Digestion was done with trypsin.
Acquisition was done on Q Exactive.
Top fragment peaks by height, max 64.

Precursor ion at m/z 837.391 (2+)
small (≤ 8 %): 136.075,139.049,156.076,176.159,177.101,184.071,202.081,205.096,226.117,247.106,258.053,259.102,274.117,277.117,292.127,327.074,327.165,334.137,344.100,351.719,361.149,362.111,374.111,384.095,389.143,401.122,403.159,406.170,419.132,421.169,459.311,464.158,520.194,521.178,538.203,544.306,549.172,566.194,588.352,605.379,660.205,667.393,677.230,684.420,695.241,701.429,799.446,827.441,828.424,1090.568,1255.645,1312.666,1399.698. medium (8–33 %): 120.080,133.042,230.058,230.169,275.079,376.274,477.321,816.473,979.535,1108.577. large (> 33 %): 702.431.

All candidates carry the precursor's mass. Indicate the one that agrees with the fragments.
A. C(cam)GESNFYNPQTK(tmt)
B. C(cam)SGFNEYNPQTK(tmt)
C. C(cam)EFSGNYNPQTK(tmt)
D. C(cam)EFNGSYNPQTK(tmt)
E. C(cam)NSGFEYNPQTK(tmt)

Choice E (C(cam)NSGFEYNPQTK(tmt)). How many b and y ions match? 7 for A, 9 for B, 7 for C, 7 for D and 15 for E.

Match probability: 0.99
Assigned peaks: 702.431: y4; 477.321: y2; 816.473: y5; 376.274: y1; 275.079: b2; 133.042: a1; 979.535: y6; 230.169: tag ion; 120.080: imm(F); 1108.577: y7; 605.379: y3; 362.111: b3; 258.053: b2-NH3; 684.420: y4-H2O; 184.071: int. NS-H2O; 277.117: int. FE; 401.122: b4-H2O; 419.132: b4; 538.203: a5; 205.096: int. GF; 549.172: b5-NH3; 292.127: int. SGF; 1312.666: y9; 799.446: y5-NH3; 202.081: int. NS; 588.352: y3-NH3; 1255.645: y8; 1399.698: y10; 226.117: int. PQ; 344.100: b3-H2O; 136.075: imm(Y); 421.169: int. SGFE; 177.101: int. GF-CO; 406.170: int. NSGF; 1090.568: y7-H2O; 334.137: int. GFE; 259.102: int. NSG; 677.230: b6-H2O; 695.241: b6; 274.117: int. SGF-H2O; 459.311: y2-H2O; 327.165: int. PQT; 566.194: b5